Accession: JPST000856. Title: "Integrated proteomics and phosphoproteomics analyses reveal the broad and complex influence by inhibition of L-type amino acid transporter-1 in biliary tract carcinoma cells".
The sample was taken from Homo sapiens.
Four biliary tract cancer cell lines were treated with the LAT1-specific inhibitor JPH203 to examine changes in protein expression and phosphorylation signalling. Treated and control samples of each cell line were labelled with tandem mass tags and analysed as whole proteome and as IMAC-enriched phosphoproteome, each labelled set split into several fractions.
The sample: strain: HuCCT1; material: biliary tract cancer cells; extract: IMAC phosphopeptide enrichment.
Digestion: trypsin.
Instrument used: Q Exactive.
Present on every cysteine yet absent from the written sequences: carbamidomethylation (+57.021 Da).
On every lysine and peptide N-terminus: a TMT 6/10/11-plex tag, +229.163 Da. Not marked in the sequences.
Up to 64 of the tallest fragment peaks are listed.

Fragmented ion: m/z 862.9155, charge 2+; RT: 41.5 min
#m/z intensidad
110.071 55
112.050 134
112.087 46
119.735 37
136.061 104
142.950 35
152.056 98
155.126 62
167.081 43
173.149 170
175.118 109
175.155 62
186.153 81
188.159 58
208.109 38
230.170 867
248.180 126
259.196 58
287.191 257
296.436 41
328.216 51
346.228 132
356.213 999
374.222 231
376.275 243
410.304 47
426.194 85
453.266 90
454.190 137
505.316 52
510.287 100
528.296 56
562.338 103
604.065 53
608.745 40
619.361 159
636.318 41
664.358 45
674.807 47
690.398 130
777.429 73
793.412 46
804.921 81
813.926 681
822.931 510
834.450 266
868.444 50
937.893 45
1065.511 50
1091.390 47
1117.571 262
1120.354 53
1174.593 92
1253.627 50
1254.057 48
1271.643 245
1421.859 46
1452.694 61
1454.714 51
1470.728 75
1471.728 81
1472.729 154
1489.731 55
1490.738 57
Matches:
1) GS[+79.9663]PGPGEGSAGGEK, probability 0.99
Chemical formula: C63[13C]8H116N17[15N]2O28P
Calculated mass: 1723.8184 Da
Error: -1.1 ppm
Matched intensity: 60%
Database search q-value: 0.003
Source protein: Transcription intermediary factor 1-beta (TRIM28, Q13263)
Protein positions: 18-31
Organism: Homo sapiens
Precursor neutral mass: 1723.816 Da
Peptide ends: one end was not made by the enzyme
Residues the ladder does not order: P5-E7
Peak identities:
- 376.275: y1
- 505.316: y2
- 562.338: y3
- 619.361: y4
- 690.398: y5
- 777.429: y6
- 834.450: y7
- 1117.571: y10
- 1174.593: y11
- 1271.643: y12
- 636.318: y12++
- 287.191: b1
- 454.190: b2
- 1253.627: y12-H2O
- 356.213: b2-H3PO4
- 453.266: b3-H3PO4
- 510.287: b4-H3PO4
- 664.358: b6-H3PO4
- 1065.511: b11-H3PO4
- 259.196: a1
- 426.194: a2
- 813.926: prec-H3PO4++
- 230.170: cleaved tag